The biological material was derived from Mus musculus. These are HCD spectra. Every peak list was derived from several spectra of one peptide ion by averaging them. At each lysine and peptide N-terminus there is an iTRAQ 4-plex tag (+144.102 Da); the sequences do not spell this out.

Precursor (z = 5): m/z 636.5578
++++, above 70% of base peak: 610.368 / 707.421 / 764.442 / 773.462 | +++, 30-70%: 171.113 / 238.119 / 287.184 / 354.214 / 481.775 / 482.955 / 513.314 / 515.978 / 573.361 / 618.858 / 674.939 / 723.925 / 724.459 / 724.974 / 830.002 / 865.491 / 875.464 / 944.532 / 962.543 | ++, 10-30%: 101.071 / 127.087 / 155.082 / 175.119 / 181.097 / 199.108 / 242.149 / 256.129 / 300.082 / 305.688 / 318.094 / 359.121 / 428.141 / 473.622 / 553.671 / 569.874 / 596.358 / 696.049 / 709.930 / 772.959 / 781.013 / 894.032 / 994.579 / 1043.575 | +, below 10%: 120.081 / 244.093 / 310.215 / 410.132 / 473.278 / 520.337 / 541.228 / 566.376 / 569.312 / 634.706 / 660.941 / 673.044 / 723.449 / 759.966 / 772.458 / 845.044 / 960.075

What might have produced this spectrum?
SKS(+79.97)PPKVPIVIQDDSLPTGPPPQIR
Conf.: strong, 90%
Other candidates: S(+79.97)KSPPKVPIVIQDDSLPTGPPPQIR (very weak, 10%)
The fragments leave the site open.

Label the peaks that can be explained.
* 101.07 = imm Q
* 127.09 = int(GP-CO)
* 155.08 = int(GP)
* 171.11 = int(PT-CO)
* 175.12 = y1
* 181.10 = int(PT-H2O)
* 199.11 = int(PT)
* 238.12 = int(PTG-H2O)
* 242.15 = int(IQ)
* 244.09 = int(QD)
* 256.13 = int(PTG)
* 287.18 = b3-H3PO4 2+
* 300.08 = int(DDS-H2O)
* 305.69 = y5 2+
* 310.22 = int(VPI)
* 318.09 = int(DDS)
* 354.21 = y6 2+
* 359.12 = int(QDD)
* 481.78 = y9 2+
* 482.96 = b9 3+
* 513.31 = y4
* 515.98 = b10 3+
* 520.34 = b6-H3PO4 2+
* 553.67 = b11 3+
* 566.38 = int(PPKV)
* 569.87 = b7-H3PO4 2+
* 573.36 = b3-H3PO4
* 596.36 = b12 3+
* 610.37 = y5
* 618.86 = b7 2+
* 634.71 = b13 3+
* 673.04 = b14 3+
* 674.94 = b9-H3PO4 2+
* 707.42 = y6
* 723.93 = b9 2+
* 764.44 = y7
* 773.46 = b10 2+
* 781.01 = b11-H3PO4 2+
* 830.00 = b11 2+
* 845.04 = b12-H3PO4 2+
* 865.49 = y8
* 894.03 = b12 2+
* 944.53 = y9-H2O
* 960.08 = b14-H3PO4 2+
* 962.54 = y9
* 1043.58 = b15-H2O 2+